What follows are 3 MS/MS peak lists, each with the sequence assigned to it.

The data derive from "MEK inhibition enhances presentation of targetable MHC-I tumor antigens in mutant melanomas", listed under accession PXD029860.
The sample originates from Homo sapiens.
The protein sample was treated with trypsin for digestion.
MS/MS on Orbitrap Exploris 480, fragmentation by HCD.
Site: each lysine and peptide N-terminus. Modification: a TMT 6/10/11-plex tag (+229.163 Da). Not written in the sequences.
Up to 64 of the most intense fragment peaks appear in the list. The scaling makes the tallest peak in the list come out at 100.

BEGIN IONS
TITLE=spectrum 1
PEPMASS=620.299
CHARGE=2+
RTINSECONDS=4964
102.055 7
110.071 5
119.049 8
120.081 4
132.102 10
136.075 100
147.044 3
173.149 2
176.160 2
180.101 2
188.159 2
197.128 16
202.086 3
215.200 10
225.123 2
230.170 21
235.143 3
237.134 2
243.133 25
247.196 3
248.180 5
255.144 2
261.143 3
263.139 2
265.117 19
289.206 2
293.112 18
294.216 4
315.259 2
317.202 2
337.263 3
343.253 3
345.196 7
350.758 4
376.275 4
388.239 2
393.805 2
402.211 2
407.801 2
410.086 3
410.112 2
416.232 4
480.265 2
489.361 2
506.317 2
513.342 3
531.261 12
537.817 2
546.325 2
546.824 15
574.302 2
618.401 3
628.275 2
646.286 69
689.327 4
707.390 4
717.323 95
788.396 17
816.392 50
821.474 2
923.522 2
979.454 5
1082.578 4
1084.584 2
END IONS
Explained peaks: 132.10 y1+ +L; 261.14 y2+ +E; 345.20 b1+ +D; 416.23 b2+ +A; 531.26 b3+ +D; 646.29 b4+ +D; 717.32 b5+ +A; 816.39 b6+ +V; 979.45 b7+ +Y; 243.13 y2-H2O+; 628.28 b4-H2O+; 317.20 a1+; 388.24 a2+; 689.33 a5+; 788.40 a6+; 235.14 internal VY-CO; 263.14 internal VY; 265.12 internal YE-CO; 293.11 internal YE; 102.06 Imm-E; 136.08 Imm-Y; 230.17 intact tag
ID: DADDAVYEL [confident, 99%]
Theoretical neutral mass: 1238.5870 Da; Order taken from the database: none

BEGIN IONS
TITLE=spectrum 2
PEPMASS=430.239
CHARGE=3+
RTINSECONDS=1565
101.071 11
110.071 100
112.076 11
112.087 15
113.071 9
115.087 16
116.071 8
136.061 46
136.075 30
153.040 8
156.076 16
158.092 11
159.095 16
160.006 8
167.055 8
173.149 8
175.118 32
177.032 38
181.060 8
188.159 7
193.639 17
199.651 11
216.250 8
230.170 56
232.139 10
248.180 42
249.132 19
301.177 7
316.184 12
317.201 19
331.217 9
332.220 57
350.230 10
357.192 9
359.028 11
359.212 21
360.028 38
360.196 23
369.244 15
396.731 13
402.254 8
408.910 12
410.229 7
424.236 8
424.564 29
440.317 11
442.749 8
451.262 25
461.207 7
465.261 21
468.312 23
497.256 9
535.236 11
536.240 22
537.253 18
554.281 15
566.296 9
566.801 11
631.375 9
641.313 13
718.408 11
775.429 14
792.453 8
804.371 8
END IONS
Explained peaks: 175.12 y1+ +R; 232.14 y2+ +G; 360.20 y3+ +Q; 497.26 y4+ +H; 249.13 y4++; 554.28 y5+ +G; 641.31 y6+ +S; 804.37 y7+ +Y; 193.64 b1++ +R; 792.45 b5+; 396.73 b5++; 465.26 b6++ +H; 158.09 y1-NH3+; 537.25 y5-NH3+; 468.31 b2-NH3+; 631.38 b3-NH3+; 718.41 b4-NH3+; 359.21 b4-H2O++; 775.43 b5-NH3+; 424.24 prec-H2O+++; 424.56 prec-NH3+++; 101.07 Imm-Q; 110.07 Imm-H; 112.09 Imm-R-NH3; 136.08 Imm-Y; 230.17 intact tag
ID: RVYSGHQGR [confident, 99%]
Theoretical neutral mass: 1287.6999 Da; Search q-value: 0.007; Order taken from the database: none

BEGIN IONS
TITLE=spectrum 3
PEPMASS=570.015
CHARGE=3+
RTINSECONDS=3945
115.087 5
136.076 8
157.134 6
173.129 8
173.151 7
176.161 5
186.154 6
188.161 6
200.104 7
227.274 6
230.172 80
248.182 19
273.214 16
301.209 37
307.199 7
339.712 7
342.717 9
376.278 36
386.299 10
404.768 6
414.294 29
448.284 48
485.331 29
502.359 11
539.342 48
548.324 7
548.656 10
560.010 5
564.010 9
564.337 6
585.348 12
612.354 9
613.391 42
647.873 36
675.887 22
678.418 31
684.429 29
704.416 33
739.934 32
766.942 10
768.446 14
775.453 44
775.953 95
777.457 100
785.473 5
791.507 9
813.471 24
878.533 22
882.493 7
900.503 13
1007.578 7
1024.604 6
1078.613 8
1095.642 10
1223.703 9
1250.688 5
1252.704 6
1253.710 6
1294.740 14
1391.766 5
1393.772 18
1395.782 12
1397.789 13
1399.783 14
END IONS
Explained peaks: 376.28 y1+ +K; 539.34 y2+ +Y; 404.77 y4++ +LR; 448.28 y5++ +S; 1024.60 y6+ +E; 1095.64 y7+ +A; 548.32 y7++; 1223.70 y8+ +Q; 612.35 y8++; 1294.74 y9+ +A; 647.87 y9++; 704.42 y10++ +I; 301.21 b1+ +A; 414.29 b2+ +I; 485.33 b3+ +A; 613.39 b4+ +Q; 684.43 b5+ +A; 813.47 b6+ +E; 900.50 b7+ +S; 585.35 b9++ +LR; 678.42 y3-NH3+; 339.71 y3-NH3++; 791.51 y4-NH3+; 878.53 y5-NH3+; 1007.58 y6-NH3+; 1078.61 y7-NH3+; 882.49 b7-H2O+; 273.21 a1+; 386.30 a2+; 785.47 a6+; 564.01 prec-H2O+++; 564.34 prec-NH3+++; 200.10 internal AQ; 136.08 Imm-Y; 230.17 intact tag
ID: AIAQAESLRYK [confident, 99%]
Theoretical neutral mass: 1707.0085 Da; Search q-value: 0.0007; Order taken from the database: L8-R9